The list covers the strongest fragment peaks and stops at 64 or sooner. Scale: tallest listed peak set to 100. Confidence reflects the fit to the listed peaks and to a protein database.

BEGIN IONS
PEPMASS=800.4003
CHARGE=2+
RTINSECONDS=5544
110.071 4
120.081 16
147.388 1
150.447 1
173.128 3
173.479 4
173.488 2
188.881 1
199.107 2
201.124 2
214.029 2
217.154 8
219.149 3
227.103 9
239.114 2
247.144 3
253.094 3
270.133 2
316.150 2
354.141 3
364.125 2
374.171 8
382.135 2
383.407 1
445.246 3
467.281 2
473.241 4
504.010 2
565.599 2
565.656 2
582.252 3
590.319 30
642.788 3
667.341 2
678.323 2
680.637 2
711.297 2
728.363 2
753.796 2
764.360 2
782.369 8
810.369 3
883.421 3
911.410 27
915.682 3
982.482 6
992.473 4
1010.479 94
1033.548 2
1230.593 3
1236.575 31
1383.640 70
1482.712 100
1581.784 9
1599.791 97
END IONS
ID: SLDLTHDEVPEFVV
Chance of being right: 99%
Molecular formula: C72H110N16O25 | Explained intensity: 90% | Backbone bonds with an ion: 9 of 13 | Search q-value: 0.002 | Source protein: FERM domain-containing protein 6 (FRMD6, Q96NE9) | Position in protein: 609-622 | Taxon: Homo sapiens | Precursor neutral mass: 1598.786 Da | Order not fixed by the main ion series: S1-L2, L4-H6, P10-E11
Fragment matches: 217.154 = y2, 590.319 = y5, 201.124 = b2, 316.150 = b3, 667.341 = b6, 782.369 = b7, 911.410 = b8, 1010.479 = b9, 1236.575 = b11, 1383.640 = b12, 1482.712 = b13, 764.360 = b7-18, 992.473 = b9-18, 173.128 = a2, 883.421 = a8, 982.482 = a9, 1599.791 = parent, 199.107 = internal-PE-28, 219.149 = internal-FV-28, 227.103 = internal-PE, 239.114 = internal-TH, 247.144 = internal-FV, 253.094 = internal-HD, 354.141 = internal-THD, 364.125 = internal-HDE-18, 374.171 = internal-PEF, 382.135 = internal-HDE, 473.241 = internal-VPEF, 110.071 = immonium H, 120.081 = immonium F

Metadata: Sample: Homo sapiens. Protease: none. Measurements were performed with Orbitrap Fusion as the instrument.